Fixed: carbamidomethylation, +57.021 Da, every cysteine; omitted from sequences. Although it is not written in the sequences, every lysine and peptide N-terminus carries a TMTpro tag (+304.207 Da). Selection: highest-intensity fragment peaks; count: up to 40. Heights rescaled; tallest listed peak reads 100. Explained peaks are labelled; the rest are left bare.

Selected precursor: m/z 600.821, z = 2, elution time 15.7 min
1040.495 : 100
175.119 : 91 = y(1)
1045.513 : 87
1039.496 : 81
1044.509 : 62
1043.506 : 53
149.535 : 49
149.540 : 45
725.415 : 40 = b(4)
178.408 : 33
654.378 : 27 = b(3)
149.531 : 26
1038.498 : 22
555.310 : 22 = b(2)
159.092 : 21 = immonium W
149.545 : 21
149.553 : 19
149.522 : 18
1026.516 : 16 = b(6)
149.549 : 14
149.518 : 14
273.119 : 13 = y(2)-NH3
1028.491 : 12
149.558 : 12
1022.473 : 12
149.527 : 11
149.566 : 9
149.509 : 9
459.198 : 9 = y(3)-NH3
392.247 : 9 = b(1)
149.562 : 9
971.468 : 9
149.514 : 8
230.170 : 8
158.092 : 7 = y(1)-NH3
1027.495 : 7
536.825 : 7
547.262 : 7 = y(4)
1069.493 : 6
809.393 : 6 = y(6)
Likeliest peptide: SYVAWDR
P(correct): 99%
Elemental formula: C49[13C]7H82N12[15N]2O15 | Theoretical neutral mass: 1199.6260 Da | Matched intensity: 26% | Bonds covered: 5 of 6 | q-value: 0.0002

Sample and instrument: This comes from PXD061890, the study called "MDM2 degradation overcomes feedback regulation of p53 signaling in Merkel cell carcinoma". Taxon: Homo sapiens. The enzyme used for digestion was trypsin. The spectra come from Orbitrap Fusion Lumos, and fragmentation was by HCD.